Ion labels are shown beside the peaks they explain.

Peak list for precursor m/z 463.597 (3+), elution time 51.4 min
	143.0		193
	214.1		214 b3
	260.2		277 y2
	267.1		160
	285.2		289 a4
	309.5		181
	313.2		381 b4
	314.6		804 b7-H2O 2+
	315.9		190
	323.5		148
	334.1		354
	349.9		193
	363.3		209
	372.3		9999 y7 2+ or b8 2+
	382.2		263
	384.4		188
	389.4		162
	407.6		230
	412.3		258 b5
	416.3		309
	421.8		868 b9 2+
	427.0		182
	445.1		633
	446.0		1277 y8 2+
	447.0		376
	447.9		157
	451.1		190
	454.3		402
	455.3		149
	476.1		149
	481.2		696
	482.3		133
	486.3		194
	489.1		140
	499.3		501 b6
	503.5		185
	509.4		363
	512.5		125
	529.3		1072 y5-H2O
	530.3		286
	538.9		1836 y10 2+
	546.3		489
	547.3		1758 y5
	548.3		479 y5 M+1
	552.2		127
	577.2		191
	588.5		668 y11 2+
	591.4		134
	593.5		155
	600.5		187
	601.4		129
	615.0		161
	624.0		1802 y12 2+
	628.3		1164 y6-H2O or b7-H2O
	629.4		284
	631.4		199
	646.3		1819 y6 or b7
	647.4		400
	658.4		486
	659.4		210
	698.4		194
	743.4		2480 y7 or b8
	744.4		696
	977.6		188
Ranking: {"AAAVVSFPVSAELK": 0.99}
Intensity explained: 71%
Cleavages seen: 7 of 13
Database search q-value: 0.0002
Observed mass: 1387.769 Da
Order taken from the database: F7-V9, S10-E12, L13-K14

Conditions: Experimental condition: run type: fraction series; organism: Methanosaeta and Candidatus Velamenicoccus archaeovorus (enrichment culture); material: cells; medium: methanogenic medium with limonene as carbon source; extract: 10 000 S pellet (10kS cells); fraction: gel slice 04. Enzyme used for proteolysis: trypsin. Measured on LTQ Orbitrap Velos (CID). Expect fragment mass errors of up to 0.5 m/z.